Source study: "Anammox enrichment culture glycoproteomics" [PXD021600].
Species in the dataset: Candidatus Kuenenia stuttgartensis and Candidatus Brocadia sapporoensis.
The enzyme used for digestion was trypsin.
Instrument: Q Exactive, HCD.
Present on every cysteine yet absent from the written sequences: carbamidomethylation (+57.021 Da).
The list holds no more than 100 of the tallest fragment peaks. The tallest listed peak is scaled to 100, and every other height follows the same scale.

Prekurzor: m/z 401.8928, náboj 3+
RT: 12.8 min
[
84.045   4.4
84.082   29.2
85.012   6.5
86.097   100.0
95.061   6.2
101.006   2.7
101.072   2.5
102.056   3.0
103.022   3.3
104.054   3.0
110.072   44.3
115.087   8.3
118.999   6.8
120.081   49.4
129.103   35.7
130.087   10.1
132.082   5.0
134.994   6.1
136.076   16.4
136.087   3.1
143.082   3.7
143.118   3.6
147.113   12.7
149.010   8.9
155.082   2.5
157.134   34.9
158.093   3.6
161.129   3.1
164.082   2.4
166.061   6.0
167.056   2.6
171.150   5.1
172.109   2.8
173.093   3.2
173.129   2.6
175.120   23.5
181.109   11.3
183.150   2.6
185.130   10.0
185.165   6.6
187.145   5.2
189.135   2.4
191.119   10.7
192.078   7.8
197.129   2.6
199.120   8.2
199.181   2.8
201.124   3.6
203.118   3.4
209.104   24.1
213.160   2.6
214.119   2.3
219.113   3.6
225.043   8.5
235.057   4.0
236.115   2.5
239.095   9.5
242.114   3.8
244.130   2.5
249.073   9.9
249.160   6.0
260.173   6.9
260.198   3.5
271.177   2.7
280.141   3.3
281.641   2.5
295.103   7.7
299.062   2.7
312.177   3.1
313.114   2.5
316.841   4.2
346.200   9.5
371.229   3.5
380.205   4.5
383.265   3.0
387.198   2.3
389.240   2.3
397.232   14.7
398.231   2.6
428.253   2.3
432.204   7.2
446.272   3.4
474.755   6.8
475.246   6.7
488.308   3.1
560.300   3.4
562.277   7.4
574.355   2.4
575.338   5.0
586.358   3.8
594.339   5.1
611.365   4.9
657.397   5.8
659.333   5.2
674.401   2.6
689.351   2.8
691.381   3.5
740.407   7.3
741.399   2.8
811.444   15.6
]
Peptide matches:
1) AIAHAETIHAR[Methyl] (confidence 0.65)
Measured neutral mass: 1202.657 Da
Peaks accounted for: 84.045 is immonium E-H2O, 86.097 is immonium L/I, 102.056 is immonium E, 110.072 is immonium H, 157.134 is a2, 172.109 is y1-NH3, 185.130 is b2, 189.135 is y1, 199.120 is y3 2+, 260.173 is y2, 280.141 is internal AHA, 316.841 is y8 3+, 380.205 is y3-NH3, 397.232 is y3, 474.755 is y8 2+, 594.339 is y5-NH3, 611.365 is y5, 740.407 is y6, 811.444 is y7